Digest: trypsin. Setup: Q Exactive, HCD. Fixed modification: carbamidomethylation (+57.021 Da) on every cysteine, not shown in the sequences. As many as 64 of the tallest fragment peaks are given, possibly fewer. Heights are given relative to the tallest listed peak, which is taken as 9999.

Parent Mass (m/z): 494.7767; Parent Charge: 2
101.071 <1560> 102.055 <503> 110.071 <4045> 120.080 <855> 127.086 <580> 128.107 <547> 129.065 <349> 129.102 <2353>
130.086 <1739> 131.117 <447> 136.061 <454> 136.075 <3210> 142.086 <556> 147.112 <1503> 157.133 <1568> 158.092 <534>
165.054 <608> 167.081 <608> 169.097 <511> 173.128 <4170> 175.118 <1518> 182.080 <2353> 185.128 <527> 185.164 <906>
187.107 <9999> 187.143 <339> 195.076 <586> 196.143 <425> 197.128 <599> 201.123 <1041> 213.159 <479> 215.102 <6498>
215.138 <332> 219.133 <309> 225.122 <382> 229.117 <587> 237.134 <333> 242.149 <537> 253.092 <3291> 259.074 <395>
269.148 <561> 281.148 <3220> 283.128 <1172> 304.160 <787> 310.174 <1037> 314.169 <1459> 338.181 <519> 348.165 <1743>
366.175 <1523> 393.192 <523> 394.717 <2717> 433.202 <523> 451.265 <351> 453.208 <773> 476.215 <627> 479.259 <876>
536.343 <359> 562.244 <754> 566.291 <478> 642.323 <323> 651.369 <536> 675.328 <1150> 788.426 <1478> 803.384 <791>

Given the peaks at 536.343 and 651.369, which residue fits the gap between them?
The step is 115.026; aspartate (D) has residue mass 115.027 and matches it.

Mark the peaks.
  173.128 a2
  110.071 imm H
  136.075 imm Y
  394.717 y6^2
  129.102 y1-H2O
  130.086 y1-NH3
  366.175 internal HDL
  147.112 y1
  788.426 y6
  201.123 b2
  310.174 y2
  479.259 internal HDLI
  453.208 b4
  651.369 y5
  338.181 b3
  566.291 b5
  536.343 y4

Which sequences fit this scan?
TVHDLIYK
Certainty: very high

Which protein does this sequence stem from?
Large ribosomal subunit protein uL30 (bma-rpl-7, A0A0I9N3I6), residues 150 to 157.

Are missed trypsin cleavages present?
The peptide contains none.

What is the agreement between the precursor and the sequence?
The calculated m/z is 494.7767, so the error is -0.1 ppm.

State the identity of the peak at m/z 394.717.
The annotation at m/z 394.717 is y6^2, which stands for the last 6 residues (HDLIYK), charge 2+.